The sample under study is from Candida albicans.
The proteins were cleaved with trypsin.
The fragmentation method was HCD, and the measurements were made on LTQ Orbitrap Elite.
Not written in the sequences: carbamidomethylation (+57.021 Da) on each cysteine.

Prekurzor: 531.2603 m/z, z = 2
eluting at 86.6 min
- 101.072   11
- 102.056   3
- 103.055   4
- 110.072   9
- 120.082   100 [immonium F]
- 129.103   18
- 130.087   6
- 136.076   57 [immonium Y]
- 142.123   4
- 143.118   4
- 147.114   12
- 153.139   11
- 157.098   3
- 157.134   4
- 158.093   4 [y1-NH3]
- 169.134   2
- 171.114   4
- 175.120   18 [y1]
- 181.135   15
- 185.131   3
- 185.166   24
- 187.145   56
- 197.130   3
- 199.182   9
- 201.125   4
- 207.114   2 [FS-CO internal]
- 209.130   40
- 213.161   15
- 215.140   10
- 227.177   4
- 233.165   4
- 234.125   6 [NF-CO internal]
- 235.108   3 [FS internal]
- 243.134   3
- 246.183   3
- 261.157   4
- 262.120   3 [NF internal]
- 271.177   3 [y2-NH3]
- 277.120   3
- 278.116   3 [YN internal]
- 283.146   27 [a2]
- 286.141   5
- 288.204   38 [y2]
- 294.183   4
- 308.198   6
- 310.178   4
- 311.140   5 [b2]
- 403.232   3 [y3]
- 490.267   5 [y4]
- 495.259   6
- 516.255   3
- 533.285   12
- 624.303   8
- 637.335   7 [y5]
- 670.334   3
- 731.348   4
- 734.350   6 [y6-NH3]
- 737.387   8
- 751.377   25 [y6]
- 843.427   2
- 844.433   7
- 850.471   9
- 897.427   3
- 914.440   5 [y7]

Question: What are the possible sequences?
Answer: {"FYNFSDIR": "secure"}
Another precursor seems to contribute: VLLIESNFK, 2+, precursor 531.82. Ions: y1 147.114, b2 213.161, y2 294.183, y4 495.259, y5 624.303, y6 737.387, y7 850.471